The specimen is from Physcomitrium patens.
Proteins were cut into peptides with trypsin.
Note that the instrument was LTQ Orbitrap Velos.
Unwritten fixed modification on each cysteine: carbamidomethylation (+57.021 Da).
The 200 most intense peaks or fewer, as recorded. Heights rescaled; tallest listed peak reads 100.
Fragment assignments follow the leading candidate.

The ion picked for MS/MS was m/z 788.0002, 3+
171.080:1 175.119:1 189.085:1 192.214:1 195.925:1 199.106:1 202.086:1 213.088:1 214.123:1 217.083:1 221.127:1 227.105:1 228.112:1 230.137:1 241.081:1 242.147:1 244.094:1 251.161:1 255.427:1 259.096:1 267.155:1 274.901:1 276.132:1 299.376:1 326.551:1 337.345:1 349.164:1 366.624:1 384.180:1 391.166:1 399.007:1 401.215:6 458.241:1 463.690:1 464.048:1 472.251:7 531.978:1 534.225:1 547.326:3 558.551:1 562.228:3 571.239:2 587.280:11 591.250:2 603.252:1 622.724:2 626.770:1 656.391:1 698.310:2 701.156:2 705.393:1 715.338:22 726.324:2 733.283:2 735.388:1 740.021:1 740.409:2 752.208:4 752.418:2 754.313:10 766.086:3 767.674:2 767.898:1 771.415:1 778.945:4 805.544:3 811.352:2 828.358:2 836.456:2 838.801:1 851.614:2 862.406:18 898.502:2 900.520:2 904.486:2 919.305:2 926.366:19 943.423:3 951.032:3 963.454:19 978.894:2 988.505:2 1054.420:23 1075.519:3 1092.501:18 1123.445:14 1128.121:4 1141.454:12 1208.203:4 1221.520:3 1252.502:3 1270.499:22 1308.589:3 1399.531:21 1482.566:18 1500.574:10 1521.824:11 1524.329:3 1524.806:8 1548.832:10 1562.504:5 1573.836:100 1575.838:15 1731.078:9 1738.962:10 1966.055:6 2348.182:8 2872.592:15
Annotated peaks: [(175.12, "y1"), (401.22, "y3"), (472.25, "y4"), (587.28, "y5"), (715.34, "y6"), (862.41, "y7"), (963.45, "y8"), (1092.50, "y9"), (1221.52, "y10"), (1308.59, "y11"), (534.23, "b5"), (591.25, "b6"), (754.31, "b7"), (811.35, "b8"), (926.37, "b9"), (463.69, "b9^2+"), (1054.42, "b10"), (1141.45, "b11"), (571.24, "b11^2+"), (1270.50, "b12"), (1399.53, "b13"), (1500.57, "b14"), (384.18, "y3-17"), (228.11, "y4-17^2+"), (698.31, "y6-17"), (349.16, "y6-18^2+"), (1123.45, "b11-18"), (562.23, "b11-18^2+"), (1252.50, "b12-18"), (1482.57, "b14-18"), (726.32, "a7"), (199.11, "internal-PE-28"), (217.08, "internal-SE"), (227.11, "internal-PE"), (244.09, "internal-DQ"), (276.13, "internal-FQ")]
Top hit: (-17.03)-QGVEHGYGDQSEETFQDAPER, probability 99%
Modified residues: cyclisation to pyroglutamate on the N-terminus
Elemental formula: C99H140N28O40
Share of listed intensity explained: 50%
Bonds covered: 15 of 20
Taxon: Physcomitrium patens
Order taken from the database: Q1-H5, P19-E20